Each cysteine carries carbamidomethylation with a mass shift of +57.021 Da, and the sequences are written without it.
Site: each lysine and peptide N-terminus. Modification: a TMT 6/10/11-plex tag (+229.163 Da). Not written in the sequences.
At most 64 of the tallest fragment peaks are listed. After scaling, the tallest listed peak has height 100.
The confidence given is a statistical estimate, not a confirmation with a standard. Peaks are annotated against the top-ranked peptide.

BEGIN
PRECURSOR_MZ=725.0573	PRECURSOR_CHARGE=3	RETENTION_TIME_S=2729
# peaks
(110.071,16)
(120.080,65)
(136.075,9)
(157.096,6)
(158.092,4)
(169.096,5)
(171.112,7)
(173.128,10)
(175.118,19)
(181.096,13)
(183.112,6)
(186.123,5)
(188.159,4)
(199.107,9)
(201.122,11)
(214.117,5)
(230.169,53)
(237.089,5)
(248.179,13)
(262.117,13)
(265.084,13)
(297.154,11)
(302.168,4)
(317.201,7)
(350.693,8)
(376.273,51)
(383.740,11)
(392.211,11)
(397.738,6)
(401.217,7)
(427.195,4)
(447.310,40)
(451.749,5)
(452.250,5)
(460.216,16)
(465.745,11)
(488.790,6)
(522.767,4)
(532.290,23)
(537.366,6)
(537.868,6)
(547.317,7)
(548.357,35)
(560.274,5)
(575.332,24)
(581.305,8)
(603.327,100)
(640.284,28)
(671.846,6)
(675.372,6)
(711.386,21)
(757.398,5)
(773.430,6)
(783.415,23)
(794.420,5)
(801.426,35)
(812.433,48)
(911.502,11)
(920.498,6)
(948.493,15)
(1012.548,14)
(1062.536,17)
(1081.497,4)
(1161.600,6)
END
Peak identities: 376.273 y1, 447.310 y2, 548.357 y3, 711.386 y4, 812.433 y5, 911.502 y6, 1012.548 y7, 317.201 b1, 532.290 b4, 603.327 b5, 801.426 b7, 948.493 b8, 1062.536 b9, 1161.600 b10, 794.420 y5-H2O, 783.415 b7-H2O, 575.332 a5, 773.430 a7, 920.498 a8, 169.096 internal-AP, 171.112 internal-PT-CO, 173.128 internal-VT-CO, 181.096 internal-PT-H2O, 183.112 internal-VT-H2O, 186.123 internal-NV-CO, 199.107 internal-PT, 201.122 internal-VT, 214.117 internal-NV, 237.089 internal-TM(+31.99)-CO, 262.117 internal-FN, 265.084 internal-TM(+31.99), 302.168 internal-TVT, 460.216 internal-PTFN, 120.080 imm F, 230.169 tag ion
Leading candidate: STGGAPTFNVTVTM(+31.99)TAK
Confidence: 90%
Chemical formula: C88[13C]8H159N21[15N]2O31S
Explained intensity: 75%
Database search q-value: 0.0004
Protein match: Profilin-1 (Pfn1, P62962)
Precursor neutral mass: 2172.150 Da
Residues whose order the peaks leave open: T2-G4, P6-T7

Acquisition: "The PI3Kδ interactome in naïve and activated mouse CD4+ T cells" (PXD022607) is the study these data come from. The biological material was derived from Mus musculus. Recorded for this sample: material: CD4+ T cell blasts; extract: streptavidin affinity purification; mixed: p110δ-AviTag vs control pull-down, unstimulated vs TCR-stimulated. Digestion: trypsin. The instrument was Q Exactive Plus, and the fragmentation method was HCD.